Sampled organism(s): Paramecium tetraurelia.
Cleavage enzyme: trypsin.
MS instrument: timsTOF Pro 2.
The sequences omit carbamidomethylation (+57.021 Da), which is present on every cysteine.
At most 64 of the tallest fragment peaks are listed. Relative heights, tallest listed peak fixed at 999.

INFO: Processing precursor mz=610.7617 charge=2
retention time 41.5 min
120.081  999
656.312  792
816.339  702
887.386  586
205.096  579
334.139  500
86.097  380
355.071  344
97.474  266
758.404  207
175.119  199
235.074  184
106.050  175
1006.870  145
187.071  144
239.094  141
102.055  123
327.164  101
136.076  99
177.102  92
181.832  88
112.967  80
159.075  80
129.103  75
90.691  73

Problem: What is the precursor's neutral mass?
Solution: Using (m/z − 1.00728) × 2, the mass is 1219.509 Da.

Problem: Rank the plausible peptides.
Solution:
1) FGEACGNYFR	0.99

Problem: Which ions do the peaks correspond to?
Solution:
175.12 → y_1 +R
656.31 → y_5
816.34 → y_6 +C
887.39 → y_7 +A
205.10 → b_2 +FG
334.14 → b_3 +E
177.10 → a_2
159.08 → int. GE-28
187.07 → int. GE
102.06 → imm(E)
120.08 → imm(F)
136.08 → imm(Y)

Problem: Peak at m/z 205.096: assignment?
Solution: At m/z 205.096: b_2, corresponding to the first 2 residues (FG), charge 1+.

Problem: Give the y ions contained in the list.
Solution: y1, y5, y6 and y7.

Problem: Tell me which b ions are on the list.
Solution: b2 and b3.